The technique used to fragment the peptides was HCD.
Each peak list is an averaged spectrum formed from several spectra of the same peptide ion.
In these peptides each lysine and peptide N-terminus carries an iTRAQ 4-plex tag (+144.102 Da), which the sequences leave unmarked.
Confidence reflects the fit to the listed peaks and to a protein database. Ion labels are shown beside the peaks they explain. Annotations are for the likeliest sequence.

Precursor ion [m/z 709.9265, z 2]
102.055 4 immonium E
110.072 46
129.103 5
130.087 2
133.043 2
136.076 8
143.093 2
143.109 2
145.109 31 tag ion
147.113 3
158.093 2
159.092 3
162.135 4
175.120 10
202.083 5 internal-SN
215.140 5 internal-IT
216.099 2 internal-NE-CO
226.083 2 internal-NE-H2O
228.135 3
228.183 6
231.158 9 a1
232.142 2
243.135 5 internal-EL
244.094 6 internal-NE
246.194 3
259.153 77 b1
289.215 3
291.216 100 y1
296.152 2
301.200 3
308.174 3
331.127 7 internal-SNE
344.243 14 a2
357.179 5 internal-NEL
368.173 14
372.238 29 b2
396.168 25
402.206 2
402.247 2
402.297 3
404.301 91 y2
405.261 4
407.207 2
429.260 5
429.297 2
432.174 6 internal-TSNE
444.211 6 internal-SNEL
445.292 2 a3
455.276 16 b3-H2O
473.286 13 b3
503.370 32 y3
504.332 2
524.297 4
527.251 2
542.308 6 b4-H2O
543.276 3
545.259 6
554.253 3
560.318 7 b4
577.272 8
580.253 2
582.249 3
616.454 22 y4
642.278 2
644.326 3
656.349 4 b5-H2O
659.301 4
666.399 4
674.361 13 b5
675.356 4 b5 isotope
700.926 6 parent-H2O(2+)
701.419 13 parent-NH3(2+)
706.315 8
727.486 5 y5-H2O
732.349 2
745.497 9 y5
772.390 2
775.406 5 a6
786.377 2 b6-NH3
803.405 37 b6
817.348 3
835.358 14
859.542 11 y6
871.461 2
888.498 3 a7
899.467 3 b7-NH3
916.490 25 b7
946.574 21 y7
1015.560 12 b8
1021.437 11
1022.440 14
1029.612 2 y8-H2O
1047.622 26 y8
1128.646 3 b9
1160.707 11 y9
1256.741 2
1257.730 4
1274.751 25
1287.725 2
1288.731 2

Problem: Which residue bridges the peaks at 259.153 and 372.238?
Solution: The spacing comes out at 113.085. That corresponds to leucine or isoleucine (L/I), residue mass 113.084.

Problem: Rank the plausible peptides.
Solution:
1. NITSNELVLK (prob. 99%)

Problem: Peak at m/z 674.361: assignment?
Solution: The annotation at m/z 674.361 is b5, which stands for the first 5 residues (NITSN), charge 1+.

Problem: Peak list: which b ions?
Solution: b1, b2, b3, b4, b5, b6, b7, b8 and b9.

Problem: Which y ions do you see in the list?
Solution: y1, y2, y3, y4, y5, y6, y7, y8 and y9.